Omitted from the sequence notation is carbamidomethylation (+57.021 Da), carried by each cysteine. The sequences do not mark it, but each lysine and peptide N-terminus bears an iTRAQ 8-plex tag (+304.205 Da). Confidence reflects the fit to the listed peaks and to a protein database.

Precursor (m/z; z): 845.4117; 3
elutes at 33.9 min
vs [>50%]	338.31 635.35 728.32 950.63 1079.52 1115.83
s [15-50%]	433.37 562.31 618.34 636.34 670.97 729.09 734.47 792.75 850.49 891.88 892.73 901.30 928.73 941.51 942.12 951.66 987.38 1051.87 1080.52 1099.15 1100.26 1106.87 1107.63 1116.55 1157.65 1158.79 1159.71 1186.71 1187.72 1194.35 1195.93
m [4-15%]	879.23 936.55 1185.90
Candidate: QEKCGEDEDTVPAEYR [high]
Theoretical neutral mass: 2533.2216 Da; Precursor mass error: -3.3 ppm; Intensity explained: 58%; Protein match: Calpastatin (Cast, P27321); Location: 362-377; Observed mass: 2533.213 Da; Residues the ladder does not order: K3-E6, E8-D9, P12-E14, Y15-R16
Annotation: 338.31 (y2); 635.35 (y5); 734.47 (y6); 1079.52 (y9); 1194.35 (y10); 987.38 (y14²⁺); 1051.87 (y15²⁺); 433.37 (b1); 562.31 (b2); 670.97 (b6²⁺); 728.32 (b7²⁺); 850.49 (b9²⁺); 901.30 (b10²⁺); 1099.15 (b14²⁺); 618.34 (y5-NH3); 941.51 (b11-H2O²⁺); 950.63 (y8 or b11²⁺); 636.34 (y5 isotope); 1080.52 (y9 isotope)

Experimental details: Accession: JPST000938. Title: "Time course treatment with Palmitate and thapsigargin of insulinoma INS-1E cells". The sample derives from Rattus rattus. Experimental condition: material: INS-1E insulinoma cells; strain: INS-1E. The peptides result from digestion with trypsin. Mass spectrometer: LTQ Orbitrap Velos. Fragmentation method: CID. Fragments were measured at unit resolution, so match them within 0.5 m/z.